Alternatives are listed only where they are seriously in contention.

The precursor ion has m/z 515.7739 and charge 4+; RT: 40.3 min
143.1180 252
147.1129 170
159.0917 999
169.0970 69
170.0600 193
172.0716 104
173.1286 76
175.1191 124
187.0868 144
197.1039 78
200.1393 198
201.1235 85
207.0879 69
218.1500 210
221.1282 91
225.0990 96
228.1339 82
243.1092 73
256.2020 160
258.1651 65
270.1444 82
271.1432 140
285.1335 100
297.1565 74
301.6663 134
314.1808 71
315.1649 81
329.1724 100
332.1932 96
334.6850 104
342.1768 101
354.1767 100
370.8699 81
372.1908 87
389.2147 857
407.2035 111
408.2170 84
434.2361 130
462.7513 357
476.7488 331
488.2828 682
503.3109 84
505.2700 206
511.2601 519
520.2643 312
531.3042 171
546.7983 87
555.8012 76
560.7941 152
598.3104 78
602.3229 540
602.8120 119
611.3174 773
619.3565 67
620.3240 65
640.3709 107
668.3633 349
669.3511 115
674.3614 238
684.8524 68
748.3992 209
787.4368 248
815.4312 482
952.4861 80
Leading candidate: (+57.02)-GRFLHFHSVTFWVGNAK
Assignment confidence: 70%
Neutral mass: 2059.066 Da
Annotated peaks:
ion	m/z
y(1)	147.11
immonium W	159.09
internal-GN	172.07
internal-HS-CO	197.10
y(2)-H2O	200.14
y(2)-NH3	201.12
internal-HS-H2O	207.09
y(2)	218.15
internal-HS	225.10
internal-GNA	243.11
internal-HF	285.13
y(3)-H2O	314.18
y(3)-NH3	315.16
y(6)-NH3 2+	329.17
y(3)	332.19
b(5) 2+	334.69
internal-VGNA	342.18
y(4)-NH3	372.19
y(4)	389.21
b(6) 2+	408.22
b(7) 2+	476.75
y(5)	488.28
a(4)	503.31
b(8) 2+	520.26
b(4)	531.30
b(9)-H2O 2+	560.79
b(10)-H2O 2+	611.32
b(10) 2+	620.32
a(5)	640.37
b(5)	668.36
y(6)	674.36
b(11)-H2O 2+	684.85
a(6)	787.44
b(6)	815.43
b(7)	952.49

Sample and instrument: Experimental condition: genotype: wild type. The digesting enzyme was trypsin. Precursors were fragmented using HCD.